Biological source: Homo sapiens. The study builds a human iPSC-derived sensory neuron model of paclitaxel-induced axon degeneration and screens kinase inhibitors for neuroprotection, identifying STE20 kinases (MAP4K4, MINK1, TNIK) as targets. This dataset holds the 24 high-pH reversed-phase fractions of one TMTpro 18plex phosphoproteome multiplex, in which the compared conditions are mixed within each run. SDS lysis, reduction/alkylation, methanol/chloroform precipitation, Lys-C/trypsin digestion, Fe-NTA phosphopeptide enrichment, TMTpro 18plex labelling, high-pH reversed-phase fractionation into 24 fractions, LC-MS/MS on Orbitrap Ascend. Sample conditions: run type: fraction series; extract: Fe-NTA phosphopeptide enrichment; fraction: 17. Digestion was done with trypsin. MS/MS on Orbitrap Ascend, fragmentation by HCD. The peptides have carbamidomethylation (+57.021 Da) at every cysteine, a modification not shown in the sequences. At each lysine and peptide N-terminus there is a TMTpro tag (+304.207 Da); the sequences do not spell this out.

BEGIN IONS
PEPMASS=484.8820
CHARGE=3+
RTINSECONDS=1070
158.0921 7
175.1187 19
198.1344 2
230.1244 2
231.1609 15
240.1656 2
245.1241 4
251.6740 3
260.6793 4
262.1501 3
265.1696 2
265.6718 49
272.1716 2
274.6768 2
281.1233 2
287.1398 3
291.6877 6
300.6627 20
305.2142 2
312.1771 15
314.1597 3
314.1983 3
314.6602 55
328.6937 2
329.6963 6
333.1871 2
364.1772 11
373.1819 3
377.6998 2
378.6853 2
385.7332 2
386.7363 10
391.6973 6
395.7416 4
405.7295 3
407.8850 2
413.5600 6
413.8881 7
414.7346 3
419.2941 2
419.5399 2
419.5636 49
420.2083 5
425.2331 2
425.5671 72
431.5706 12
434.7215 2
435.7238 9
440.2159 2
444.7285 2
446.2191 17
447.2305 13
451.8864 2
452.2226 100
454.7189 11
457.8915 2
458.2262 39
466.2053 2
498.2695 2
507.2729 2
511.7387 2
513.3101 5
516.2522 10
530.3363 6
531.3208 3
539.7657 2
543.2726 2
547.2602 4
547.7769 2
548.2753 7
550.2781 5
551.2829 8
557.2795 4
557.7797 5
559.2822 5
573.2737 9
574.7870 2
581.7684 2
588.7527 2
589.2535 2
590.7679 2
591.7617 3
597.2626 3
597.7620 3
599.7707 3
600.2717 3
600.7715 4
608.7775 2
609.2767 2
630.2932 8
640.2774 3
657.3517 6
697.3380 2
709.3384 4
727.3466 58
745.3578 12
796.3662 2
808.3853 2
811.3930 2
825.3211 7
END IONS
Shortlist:
1) RS[+79.9663]PGGS[+79.9663]GGASR: 99%
Calculated mass: 1451.6244 Da
Matched intensity: 48%
Bond coverage: 8 of 10
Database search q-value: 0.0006
Order not shown by the fragments: P3-G4
Fragment ions: 175.12 (y1 +R), 262.15 (y2 +S), 333.19 (y3 +A), 447.23 (y5 +GG), 825.32 (y9), 231.16 (b1++ +R), 314.66 (b2++ +S[+79.9663]), 391.70 (b4++ +PG), 420.21 (b5++ +G), 158.09 (y1-NH3), 245.12 (y2-NH3), 373.18 (y4-NH3), 516.25 (y6-H3PO4), 573.27 (y7-H3PO4), 287.14 (y7-H3PO4++), 630.29 (y8-H3PO4), 727.35 (y9-H3PO4), 364.18 (y9-H3PO4++), 530.34 (b2-H3PO4), 265.67 (b2-H3PO4++), 314.20 (b3-H3PO4++), 454.72 (b6-H3PO4++), 511.74 (b8-H3PO4++), 547.26 (b9-H3PO4++), 452.22 (parent-H3PO4+++), 305.21 (whole tag)